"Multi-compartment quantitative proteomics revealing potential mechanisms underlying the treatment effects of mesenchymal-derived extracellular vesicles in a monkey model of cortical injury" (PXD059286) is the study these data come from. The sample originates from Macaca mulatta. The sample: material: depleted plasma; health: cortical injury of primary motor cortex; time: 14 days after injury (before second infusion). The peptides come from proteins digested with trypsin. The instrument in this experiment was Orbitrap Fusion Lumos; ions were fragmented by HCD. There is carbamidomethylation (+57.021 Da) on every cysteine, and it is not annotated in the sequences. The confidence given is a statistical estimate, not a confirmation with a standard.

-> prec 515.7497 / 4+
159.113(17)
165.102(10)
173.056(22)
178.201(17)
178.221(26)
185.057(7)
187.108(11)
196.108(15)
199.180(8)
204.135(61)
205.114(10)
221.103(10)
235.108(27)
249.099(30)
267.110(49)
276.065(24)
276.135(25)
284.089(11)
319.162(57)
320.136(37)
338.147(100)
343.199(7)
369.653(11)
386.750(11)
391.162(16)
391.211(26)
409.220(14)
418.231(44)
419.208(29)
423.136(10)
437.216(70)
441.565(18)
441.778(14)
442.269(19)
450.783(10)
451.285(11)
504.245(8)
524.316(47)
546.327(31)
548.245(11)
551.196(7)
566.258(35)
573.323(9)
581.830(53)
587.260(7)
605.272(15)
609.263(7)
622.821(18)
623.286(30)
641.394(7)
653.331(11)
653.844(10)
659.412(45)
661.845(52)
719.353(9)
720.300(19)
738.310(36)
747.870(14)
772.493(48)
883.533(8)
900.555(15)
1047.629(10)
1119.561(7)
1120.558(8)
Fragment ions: 173.056 -> internal GD | 187.108 -> y2-NH3 | 204.135 -> y2 | 249.099 -> b2-H2O | 267.110 -> b2 | 276.065 -> internal DC | 276.135 -> internal FQ | 319.162 -> y3 | 320.136 -> b3-H2O | 338.147 -> b3 | 343.199 -> internal KVN(+0.98) | 369.653 -> b7²⁺ | 386.750 -> y7²⁺ | 391.162 -> internal DFQ | 409.220 -> a4 | 418.231 -> y4 | 419.208 -> b4-H2O | 423.136 -> internal CDF | 437.216 -> b4 | 441.565 -> y11³⁺ | 442.269 -> y8-NH3²⁺ | 450.783 -> y8²⁺ | 451.285 -> y8²⁺ 13C | 504.245 -> internal DFQL | 524.316 -> y9²⁺ | 546.327 -> y5 | 551.196 -> internal CDFQ | 566.258 -> b5 | 573.323 -> y10-NH3²⁺ | 581.830 -> y10²⁺ | 605.272 -> b6-H2O | 623.286 -> b6 | 653.331 -> y11-NH3²⁺ | 659.412 -> y6 | 661.845 -> y11²⁺ | 719.353 -> y12²⁺ | 720.300 -> b7-H2O | 738.310 -> b7 | 747.870 -> y13²⁺ | 772.493 -> y7 | 883.533 -> y8-NH3 | 900.555 -> y8 | 1047.629 -> y9
ID: EHAVEGDCDFQLLKVN(+0.98)GK (confidence 99%)
Theoretical neutral mass: 2058.9681 Da
Precursor error: +0.8 ppm
Bonds covered: 15 of 17
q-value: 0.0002
Order not shown by the fragments: E1-H2, G17-K18